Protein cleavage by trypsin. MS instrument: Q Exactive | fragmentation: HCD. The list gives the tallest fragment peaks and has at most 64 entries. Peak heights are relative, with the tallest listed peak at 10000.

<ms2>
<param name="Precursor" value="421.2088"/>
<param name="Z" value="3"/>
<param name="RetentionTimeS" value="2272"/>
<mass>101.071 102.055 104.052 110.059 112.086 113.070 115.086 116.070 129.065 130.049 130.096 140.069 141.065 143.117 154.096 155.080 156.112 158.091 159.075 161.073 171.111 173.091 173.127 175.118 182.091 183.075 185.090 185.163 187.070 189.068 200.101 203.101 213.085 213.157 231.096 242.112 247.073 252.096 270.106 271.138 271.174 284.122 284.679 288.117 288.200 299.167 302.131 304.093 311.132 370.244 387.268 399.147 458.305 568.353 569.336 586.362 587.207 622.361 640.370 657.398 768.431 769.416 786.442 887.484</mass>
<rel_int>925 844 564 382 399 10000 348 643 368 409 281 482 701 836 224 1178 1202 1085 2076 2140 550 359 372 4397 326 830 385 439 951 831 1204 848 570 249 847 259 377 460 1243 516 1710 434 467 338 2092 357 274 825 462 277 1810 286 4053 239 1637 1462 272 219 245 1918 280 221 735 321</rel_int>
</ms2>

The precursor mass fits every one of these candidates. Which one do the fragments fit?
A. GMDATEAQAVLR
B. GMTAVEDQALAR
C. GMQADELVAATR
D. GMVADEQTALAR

The answer is A. How many b and y ions does each candidate match? 10 for A, 2 for B, 2 for C and 2 for D.

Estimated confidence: almost certain
Assignments: 101.071 [immonium Q], 102.055 [immonium E], 104.052 [immonium M], 112.086 [immonium R-NH3], 143.117 [int. AV-CO], 155.080 [int. AT-H2O], 158.091 [y1-NH3], 159.075 [int. DA-CO], 161.073 [a2], 171.111 [int. AV], 173.091 [int. AT], 175.118 [y1], 185.163 [int. VL-CO], 187.070 [int. DA], 189.068 [b2], 200.101 [int. AQ], 203.101 [int. TE-CO], 213.085 [int. TE-H2O], 213.157 [int. VL], 231.096 [int. TE], 247.073 [int. MD], 270.106 [int. DAT-H2O], 271.138 [int. AQA], 271.174 [y2-NH3], 284.122 [int. ATE-H2O], 288.117 [int. DAT], 288.200 [y2], 299.167 [int. QAV], 302.131 [int. ATE], 304.093 [b3], 370.244 [y3-NH3], 387.268 [y3], 458.305 [y4], 569.336 [y5-NH3], 586.362 [y5], 587.207 [b6-H2O], 640.370 [y6-NH3], 657.398 [y6], 768.431 [y7-H2O], 769.416 [y7-NH3], 786.442 [y7], 887.484 [y8]